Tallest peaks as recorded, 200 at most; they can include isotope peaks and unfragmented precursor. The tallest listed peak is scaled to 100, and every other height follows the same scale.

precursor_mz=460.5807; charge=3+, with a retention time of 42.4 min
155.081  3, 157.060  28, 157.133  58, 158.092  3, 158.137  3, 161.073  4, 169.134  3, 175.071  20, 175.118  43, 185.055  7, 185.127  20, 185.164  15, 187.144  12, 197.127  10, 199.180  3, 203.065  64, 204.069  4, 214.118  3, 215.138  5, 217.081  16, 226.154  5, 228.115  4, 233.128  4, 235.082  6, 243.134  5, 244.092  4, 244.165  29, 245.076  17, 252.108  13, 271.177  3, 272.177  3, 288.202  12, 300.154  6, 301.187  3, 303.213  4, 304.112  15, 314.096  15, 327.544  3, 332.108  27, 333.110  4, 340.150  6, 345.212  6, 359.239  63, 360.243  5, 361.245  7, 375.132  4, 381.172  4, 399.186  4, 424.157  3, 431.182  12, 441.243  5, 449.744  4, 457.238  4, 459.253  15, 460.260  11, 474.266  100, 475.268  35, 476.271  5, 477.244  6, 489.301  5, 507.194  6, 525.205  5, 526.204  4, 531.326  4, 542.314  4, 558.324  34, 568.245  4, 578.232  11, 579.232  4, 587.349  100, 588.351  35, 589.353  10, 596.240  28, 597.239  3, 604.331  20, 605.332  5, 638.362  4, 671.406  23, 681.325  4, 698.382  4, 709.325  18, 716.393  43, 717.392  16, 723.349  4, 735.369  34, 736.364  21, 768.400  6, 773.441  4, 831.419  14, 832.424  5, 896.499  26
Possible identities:
#1 NHGDTALIVNTPK (0.99)
Chemical formula: C59H98N18O20
Calculated mass: 1378.7205 Da
Error: -0.1 ppm
Explained intensity: 16%
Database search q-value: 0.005
Observed mass: 1378.720 Da
Cleavage: one end was not made by the enzyme
Identified fragments: y(5) (558.32), y(2) (244.17), b(6) (596.24), y(6) (671.41), b(7) (709.33), b(2) (252.11), b(6)-H2O (578.23), b(5)-H2O (507.19), b(2)-NH3 (235.08), y(3) (345.21), b(5) (525.21), y(2)-H2O (226.15), y(4)-H2O (441.24), a(6) (568.25), a(7) (681.33), b(6)-H2O+i (579.23), b(6)+i (597.24), b(4) (424.16)

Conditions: Sample organism: Nitrospira marina Nb-295. Experimental condition: strain: Nb-295; material: cells. Peptides were generated by digestion with trypsin. Acquired on Q Exactive.